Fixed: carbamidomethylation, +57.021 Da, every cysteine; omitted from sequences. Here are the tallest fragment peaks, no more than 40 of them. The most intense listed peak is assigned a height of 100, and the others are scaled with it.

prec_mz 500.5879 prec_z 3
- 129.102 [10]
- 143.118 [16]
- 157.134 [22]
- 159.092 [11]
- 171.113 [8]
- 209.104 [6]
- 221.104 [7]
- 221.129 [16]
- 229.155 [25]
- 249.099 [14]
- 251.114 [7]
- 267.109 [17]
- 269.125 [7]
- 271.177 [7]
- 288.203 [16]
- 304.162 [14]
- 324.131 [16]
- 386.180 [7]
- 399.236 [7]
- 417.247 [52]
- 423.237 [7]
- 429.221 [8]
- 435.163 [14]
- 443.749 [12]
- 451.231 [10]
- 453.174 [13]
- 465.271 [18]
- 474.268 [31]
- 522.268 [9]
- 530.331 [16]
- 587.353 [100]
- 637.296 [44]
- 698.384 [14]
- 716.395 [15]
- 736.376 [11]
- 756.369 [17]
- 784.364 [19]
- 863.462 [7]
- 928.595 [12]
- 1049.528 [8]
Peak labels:
288.203,y2 +RL
417.247,y3 +E
530.331,y4 +I
587.353,y5 +G
716.395,y6 +E
863.462,y7 +F
1049.528,y9 +AD
451.231,b4
522.268,b5 +A
637.296,b6 +D
784.364,b7 +F
271.177,y2-NH3
399.236,y3-H2O
698.384,y6-H2O
157.134,a2
423.237,a4
756.369,a7
143.118,internal-GI-CO
171.113,internal-GI
209.104,internal-HA
249.099,internal-EH-H2O
267.109,internal-EH
324.131,internal-HAD
453.174,internal-EHAD
Possible sequences:
#1 AIEHADFEGIERL, 99%
Mods: none | Elemental formula: C66H102N18O22 | Theoretical neutral mass: 1498.7416 Da | Precursor mass error: +0.2 ppm | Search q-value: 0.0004 | Cleavage: one end was not made by the enzyme | Order not fixed by the main ion series: A1-H4, R12-L13

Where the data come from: Sample: Caenorhabditis elegans. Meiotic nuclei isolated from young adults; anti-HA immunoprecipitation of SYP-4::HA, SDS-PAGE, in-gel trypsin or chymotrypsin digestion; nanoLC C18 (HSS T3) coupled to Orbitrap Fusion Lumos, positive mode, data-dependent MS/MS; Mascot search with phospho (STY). Experimental condition: strain: syp-4::ha(ie29); gfp::cosa-1(meIs8); genotype: HA-tagged SYP-4, GFP-tagged COSA-1; material: meiotic nuclei from germline; time: young adult (48 hours after L1); medium: peptone-enriched nematode growth medium with E. coli OP50; treatment: bait: anti-HA antibody (SYP-4::HA); extract: anti-HA immunoprecipitation, in-gel digestion. Enzyme: chymotrypsin.